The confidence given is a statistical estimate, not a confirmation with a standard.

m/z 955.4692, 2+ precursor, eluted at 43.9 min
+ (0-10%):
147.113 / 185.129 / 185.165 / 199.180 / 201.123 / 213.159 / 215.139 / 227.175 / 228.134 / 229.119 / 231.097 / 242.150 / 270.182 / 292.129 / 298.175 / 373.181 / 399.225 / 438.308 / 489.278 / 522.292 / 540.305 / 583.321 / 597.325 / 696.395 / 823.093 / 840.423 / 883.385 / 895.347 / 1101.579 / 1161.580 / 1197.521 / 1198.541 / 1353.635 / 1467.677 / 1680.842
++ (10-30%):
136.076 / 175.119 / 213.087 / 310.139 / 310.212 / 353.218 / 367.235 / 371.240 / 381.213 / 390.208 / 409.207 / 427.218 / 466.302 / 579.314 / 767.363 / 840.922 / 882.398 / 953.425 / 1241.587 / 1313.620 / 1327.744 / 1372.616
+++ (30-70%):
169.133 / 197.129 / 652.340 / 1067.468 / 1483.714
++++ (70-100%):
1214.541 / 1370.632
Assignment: ETPVLGVFNADDYVSQR
Confidence in the match: 99%
Modifications: none
Mass error: +1.1 ppm
Backbone bonds with an ion: 13 of 16
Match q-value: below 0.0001
Order taken from the database: E1-T2, P3-V4, S15-Q16
Interpreted peaks:
136.08	imm. Y
169.13	PV-28 internal
175.12	y(1)
185.17	VL-28 internal
197.13	PV internal
213.09	b(2)-18
213.16	VL internal
231.10	b(2)
270.18	VLG internal
298.18	TPV internal
310.14	b(3)-18
310.21	PVL internal
367.24	PVLG internal
373.18	y(3)-17
390.21	y(3)
399.23	a(4)
409.21	b(4)-18
427.22	b(4)
466.30	PVLGV internal
489.28	y(4)
522.29	b(5)-18
540.31	b(5)
579.31	b(6)-18
597.33	b(6)
652.34	y(5)
696.40	b(7)
767.36	y(6)
840.42	y(15)(2+)
840.92	y(15)(2+) M+1
882.40	y(7)
953.43	y(8)
1067.47	y(9)
1197.52	y(10)-17
1214.54	y(10)
1313.62	y(11)
1370.63	y(12)
1483.71	y(13)

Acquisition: The proteins had been digested by trypsin. Spectrometer: Q Exactive.